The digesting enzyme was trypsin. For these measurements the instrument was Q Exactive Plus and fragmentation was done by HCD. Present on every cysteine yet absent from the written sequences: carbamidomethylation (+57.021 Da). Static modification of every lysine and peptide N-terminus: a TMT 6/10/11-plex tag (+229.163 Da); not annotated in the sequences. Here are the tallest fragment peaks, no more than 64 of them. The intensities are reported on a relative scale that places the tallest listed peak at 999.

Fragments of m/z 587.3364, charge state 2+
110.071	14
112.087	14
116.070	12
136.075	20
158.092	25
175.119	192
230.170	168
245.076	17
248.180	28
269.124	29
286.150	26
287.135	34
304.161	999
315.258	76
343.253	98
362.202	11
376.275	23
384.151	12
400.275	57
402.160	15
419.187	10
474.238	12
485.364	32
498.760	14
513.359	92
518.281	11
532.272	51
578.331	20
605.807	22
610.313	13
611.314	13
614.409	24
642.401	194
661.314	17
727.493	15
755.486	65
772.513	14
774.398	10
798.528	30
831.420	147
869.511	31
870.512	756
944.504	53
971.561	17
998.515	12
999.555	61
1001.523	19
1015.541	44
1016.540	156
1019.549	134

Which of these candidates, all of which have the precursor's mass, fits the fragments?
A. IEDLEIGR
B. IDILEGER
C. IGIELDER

IGIELDER, option C.

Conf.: 0.99
Assigned peaks: 175.119 = y1, 304.161 = y2, 419.187 = y3, 532.272 = y4, 661.314 = y5, 774.398 = y6, 831.420 = y7, 343.253 = b1, 400.275 = b2, 513.359 = b3, 642.401 = b4, 755.486 = b5, 870.512 = b6, 999.555 = b7, 158.092 = y1-NH3, 286.150 = y2-H2O, 287.135 = y2-NH3, 402.160 = y3-NH3, 315.258 = a1, 485.364 = a3, 614.409 = a4, 727.493 = a5, 971.561 = a7, 578.331 = prec-H2O 2+, 245.076 = int DE, 112.087 = immonium R-NH3, 230.170 = intact tag